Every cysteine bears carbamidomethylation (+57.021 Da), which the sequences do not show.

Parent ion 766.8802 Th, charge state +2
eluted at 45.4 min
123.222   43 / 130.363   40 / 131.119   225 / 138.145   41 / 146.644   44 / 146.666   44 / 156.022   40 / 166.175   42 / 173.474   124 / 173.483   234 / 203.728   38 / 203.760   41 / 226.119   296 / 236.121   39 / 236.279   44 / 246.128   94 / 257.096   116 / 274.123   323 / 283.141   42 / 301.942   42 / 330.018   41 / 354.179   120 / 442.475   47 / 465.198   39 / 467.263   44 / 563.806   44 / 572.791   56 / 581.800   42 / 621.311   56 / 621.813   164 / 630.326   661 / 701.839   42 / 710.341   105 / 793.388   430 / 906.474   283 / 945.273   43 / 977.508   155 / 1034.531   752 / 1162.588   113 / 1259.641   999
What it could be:
- ICPQGAITARPYAD	firm
Elemental formula: C66H105N19O21S | Calculated mass: 1531.7453 Da | Precursor error: +0.3 ppm | Protein: Adenylylsulphate reductase, beta subunit (aprB, Q72DT3) | Location: 56-69 | Stretches of unproven order: T8-R10, P11-D14
Matched peaks: 1259.64 y12, 1034.53 y10, 630.33 y12^2+, 793.39 y7, 274.12 b2, 226.12 int PQ, 906.47 y8, 621.81 y12-NH3^2+, 977.51 y9, 354.18 int PQGA, 1162.59 y11, 710.34 y13^2+, 246.13 a2, 572.79 y11-H2O^2+, 467.26 int PQGAI, 283.14 int PQG, 581.80 y11^2+, 465.20 y4

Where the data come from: The sample comes from Nitratidesulfovibrio vulgaris str. Hildenborough. Recorded for this sample: strain: Hildenborough DSM 644; material: whole cell pellet; treatment: no sulfamethoxazole; dose: 0 µM; medium: hydrogen, acetate, sulfate; time: day 31, late stationary phase; extract: tryptic digest of crude extract. Digestion was done with trypsin. The fragmentation method was HCD, and the measurements were made on Orbitrap Fusion.